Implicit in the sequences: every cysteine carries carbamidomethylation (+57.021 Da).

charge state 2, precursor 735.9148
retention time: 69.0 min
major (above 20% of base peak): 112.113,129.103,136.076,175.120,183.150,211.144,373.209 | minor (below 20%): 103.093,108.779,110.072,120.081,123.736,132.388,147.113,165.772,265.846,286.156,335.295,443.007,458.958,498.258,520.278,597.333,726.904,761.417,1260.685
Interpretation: (+26.02)-ALGTEVIQLFPEK, probability 85%
Modifications: an acetaldehyde adduct on the N-terminus | Calculated monoisotopic mass: 1469.8130 Da | Cleavages seen: 6 of 12 | From protein: Apoptosis-inducing factor 1, mitochondrial (AIFM1, O95831) | Residues: 325-337 | Precursor neutral mass: 1469.815 Da | Residues the ladder does not order: A1-L2, G3-E5, V6-I7, Q8-L9, P11-E12
Fragment assignments:
| m/z | ion |
|---|---|
| 147.113 | y1 |
| 373.209 | y3 |
| 520.278 | y4 |
| 761.417 | y6 |
| 1260.685 | y11 |
| 211.144 | b2 |
| 498.258 | b5 |
| 129.103 | y1-H2O |
| 183.150 | a2 |
| 726.904 | precursor-H2O 2+ |
| 120.081 | immonium F |

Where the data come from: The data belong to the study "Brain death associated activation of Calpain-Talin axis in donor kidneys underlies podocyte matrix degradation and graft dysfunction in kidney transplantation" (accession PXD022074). The sample comes from Homo sapiens. Sample conditions: run type: fraction series; material: kidney cortex biopsy, pooled; fraction: gel slice 11. Digestion of the proteins employed trypsin. MS/MS acquired on Q Exactive HF.